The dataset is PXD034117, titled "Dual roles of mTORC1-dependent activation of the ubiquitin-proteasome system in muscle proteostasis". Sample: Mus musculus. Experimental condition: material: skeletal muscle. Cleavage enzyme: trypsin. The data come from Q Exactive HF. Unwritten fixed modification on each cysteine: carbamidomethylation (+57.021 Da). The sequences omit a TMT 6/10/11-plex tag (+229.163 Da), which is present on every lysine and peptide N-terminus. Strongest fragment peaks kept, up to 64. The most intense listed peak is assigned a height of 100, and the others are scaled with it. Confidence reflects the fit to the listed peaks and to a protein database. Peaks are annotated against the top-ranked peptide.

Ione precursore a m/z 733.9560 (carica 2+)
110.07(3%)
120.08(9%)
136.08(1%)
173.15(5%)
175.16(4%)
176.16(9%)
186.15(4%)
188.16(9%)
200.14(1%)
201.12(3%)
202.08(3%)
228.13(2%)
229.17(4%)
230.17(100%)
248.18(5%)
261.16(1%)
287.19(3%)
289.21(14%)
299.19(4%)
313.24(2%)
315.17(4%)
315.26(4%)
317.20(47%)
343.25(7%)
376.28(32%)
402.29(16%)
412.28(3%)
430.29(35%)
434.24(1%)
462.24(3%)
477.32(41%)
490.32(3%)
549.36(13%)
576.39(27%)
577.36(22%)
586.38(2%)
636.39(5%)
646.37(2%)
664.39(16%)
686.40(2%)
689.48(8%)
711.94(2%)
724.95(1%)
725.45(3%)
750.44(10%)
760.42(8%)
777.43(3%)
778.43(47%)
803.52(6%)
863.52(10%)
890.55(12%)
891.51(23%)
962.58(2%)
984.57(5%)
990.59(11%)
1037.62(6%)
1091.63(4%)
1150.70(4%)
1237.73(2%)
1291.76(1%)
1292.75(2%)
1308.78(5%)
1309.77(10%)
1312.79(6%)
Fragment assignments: {"230.17": "whole tag", "778.43": "b5", "317.20": "b1", "477.32": "y2", "430.29": "b2", "376.28": "y1", "576.39": "y3", "891.51": "b6", "577.36": "b3", "664.39": "b4", "402.29": "a2", "289.21": "a1", "549.36": "a3", "890.55": "y6", "990.59": "b7", "750.44": "a5", "863.52": "a6", "120.08": "Imm-F", "689.48": "y4", "760.42": "b5-H2O", "1037.62": "y7", "803.52": "y5", "636.39": "a4", "315.17": "int(SNI)", "1091.63": "b8", "1150.70": "y8", "412.28": "b2-H2O", "725.45": "precursor-NH3++", "202.08": "int(SN)", "201.12": "int(VT)", "462.24": "int(LFSN)", "962.58": "a7", "228.13": "int(NI)", "646.37": "b4-H2O", "261.16": "int(LF)", "724.95": "precursor-H2O++", "200.14": "int(NI-CO)"}
Possible sequences:
* SLFSNIVTK 99%
PTMs: only the fixed ones
Formula: C62[13C]8H117N13[15N]2O18
Intensity explained: 83%
From protein: Bifunctional purine biosynthesis protein ATIC (Atic, Q9CWJ9)
Protein positions: 398-406
Precursor neutral mass: 1465.897 Da
Order not shown by the fragments: none